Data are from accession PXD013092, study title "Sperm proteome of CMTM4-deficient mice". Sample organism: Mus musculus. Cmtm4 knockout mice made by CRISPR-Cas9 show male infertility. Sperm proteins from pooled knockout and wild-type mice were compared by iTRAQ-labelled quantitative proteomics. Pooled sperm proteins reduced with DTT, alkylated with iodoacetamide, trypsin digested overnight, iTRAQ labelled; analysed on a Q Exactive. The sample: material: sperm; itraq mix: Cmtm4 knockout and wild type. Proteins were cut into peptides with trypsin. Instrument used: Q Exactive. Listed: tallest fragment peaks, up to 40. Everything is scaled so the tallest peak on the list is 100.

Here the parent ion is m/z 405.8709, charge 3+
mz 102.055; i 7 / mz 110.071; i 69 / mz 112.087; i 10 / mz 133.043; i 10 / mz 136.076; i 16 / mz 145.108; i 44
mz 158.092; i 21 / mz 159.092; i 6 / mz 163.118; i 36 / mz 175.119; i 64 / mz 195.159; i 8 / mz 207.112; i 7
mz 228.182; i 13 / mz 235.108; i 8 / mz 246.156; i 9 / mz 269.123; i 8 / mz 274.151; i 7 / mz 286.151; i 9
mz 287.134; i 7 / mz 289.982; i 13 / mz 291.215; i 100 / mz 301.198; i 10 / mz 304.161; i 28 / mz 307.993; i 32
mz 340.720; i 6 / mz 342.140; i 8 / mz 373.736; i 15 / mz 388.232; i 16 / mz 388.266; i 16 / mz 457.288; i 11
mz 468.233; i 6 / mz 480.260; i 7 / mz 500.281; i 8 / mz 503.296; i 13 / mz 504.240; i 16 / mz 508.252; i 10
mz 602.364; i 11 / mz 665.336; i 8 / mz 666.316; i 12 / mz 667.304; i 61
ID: (+144.10)-HGEC(+57.02)AQTIR
Reliability: 90%
Mods: an iTRAQ 4-plex tag on the N-terminus and carbamidomethylation on C4
Calculated monoisotopic mass: 1214.5948 Da
Mass error: -3.2 ppm
Intensity explained: 31%
Bonds covered: 2 of 8
Organism: Mus musculus
Peak assignments:
  102.055 immonium E
  110.071 immonium H
  112.087 immonium R-NH3
  133.043 immonium C(cam)
  145.108 cleaved tag
  158.092 y1-NH3
  175.119 y1
  468.233 b3
  500.281 y4-NH3